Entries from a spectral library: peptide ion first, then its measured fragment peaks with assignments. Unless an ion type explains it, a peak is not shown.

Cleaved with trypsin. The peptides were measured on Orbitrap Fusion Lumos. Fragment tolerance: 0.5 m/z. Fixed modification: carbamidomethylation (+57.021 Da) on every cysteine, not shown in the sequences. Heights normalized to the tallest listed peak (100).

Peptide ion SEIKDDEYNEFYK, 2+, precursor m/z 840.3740
120.1 : 22% [F immonium]; 129.1 : 100% [y1-H2O]; 136.1 : 25% [Y immonium]; 147.2 : 36% [y1]; 189.2 : 22% [a2]; 217.1 : 60% [b2]; 310.2 : 26% [y2]; 457.3 : 12% [y3]; 458.3 : 12% [b4]; 573.4 : 9% [b5]
1223.5 : 9% [b10]
Chance of being right: 99%

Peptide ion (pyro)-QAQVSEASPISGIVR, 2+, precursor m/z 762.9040
155.2 : 3% [a2]; 175.2 : 8% [y1]; 183.2 : 5% [b2]; 274.3 : 8% [y2]; 283.2 : 6% [a3]; 311.2 : 100% [b3]; 371.4 : 3% [y7 2+]; 382.2 : 24% [a4]; 387.3 : 3% [y3]; 410.2 : 33% [b4]
444.4 : 8% [y4]; 479.3 : 10% [b5-H2O]; 497.3 : 9% [b5]; 531.5 : 11% [y5]; 608.3 : 6% [b6-H2O]; 626.3 : 3% [b6]; 697.4 : 4% [b7]; 741.5 : 46% [y7]; 742.4 : 7% [y7 iso1]; 784.5 : 2% [b8]
828.5 : 39% [y8]; 829.5 : 5% [y8 iso1]; 864.4 : 2% [b9-NH3]; 899.6 : 31% [y9]; 900.6 : 3% [y9 iso1]; 1010.6 : 2% [y10-H2O]; 1028.6 : 22% [y10]; 1029.7 : 2% [y10 iso1]; 1097.7 : 3% [y11-H2O]; 1115.6 : 32% [y11]
1116.7 : 5% [y11 iso1]
Chance of being right: 99%

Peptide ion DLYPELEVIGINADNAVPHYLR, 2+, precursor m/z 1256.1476
136.1 : 30% [Y immonium]; 175.2 : 25% [y1]; 201.1 : 13% [a2]; 229.2 : 11% [b2]; 271.2 : 8% [y2-NH3]; 288.3 : 12% [y2]; 451.3 : 14% [y3]; 618.4 : 8% [b5]; 685.4 : 100% [y5]; 686.4 : 19% [y5 iso1]
731.3 : 19% [b6]; 855.6 : 9% [y7]; 959.6 : 9% [b8]; 969.5 : 18% [y8]; 1084.6 : 10% [y9]; 1269.6 : 19% [y11]; 1439.8 : 16% [y13]
Chance of being right: 99%